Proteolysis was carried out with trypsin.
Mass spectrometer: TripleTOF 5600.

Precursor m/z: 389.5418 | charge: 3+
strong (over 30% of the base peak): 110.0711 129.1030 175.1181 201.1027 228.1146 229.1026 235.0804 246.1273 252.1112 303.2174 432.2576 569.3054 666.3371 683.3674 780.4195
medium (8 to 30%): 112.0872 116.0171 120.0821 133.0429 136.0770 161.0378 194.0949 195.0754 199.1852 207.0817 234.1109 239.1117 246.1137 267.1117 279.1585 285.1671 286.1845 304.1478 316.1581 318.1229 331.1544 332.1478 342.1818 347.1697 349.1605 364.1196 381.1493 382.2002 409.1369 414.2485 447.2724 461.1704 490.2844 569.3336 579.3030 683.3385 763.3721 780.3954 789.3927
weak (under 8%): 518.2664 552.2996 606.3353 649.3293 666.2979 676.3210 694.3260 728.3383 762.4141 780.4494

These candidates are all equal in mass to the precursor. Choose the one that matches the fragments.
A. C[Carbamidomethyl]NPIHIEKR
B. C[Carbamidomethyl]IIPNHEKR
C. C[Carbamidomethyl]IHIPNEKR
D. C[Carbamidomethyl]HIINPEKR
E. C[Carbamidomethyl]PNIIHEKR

B = C[Carbamidomethyl]IIPNHEKR. For the b and y ions, the match counts are 3 for A, 7 for B, 3 for C, 3 for D and 4 for E.

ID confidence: confident
What each peak is:
ion	m/z
y1	175.1181
y2	303.2174
y3	432.2576
y4	569.3054
y5	683.3674
y5(2+)	342.1818
y6	780.4195
y2-NH3	286.1845
y3-H2O	414.2485
y4-NH3	552.2996
y5-NH3	666.3371
y6-H2O	762.4141
y6-NH3	763.3721
y6-NH3(2+)	382.2002
a1	133.0429
a2	246.1273
int NH	252.1112
int HE	267.1117
int PNH	349.1605
Imm-H	110.0711
Imm-R-NH3	112.0872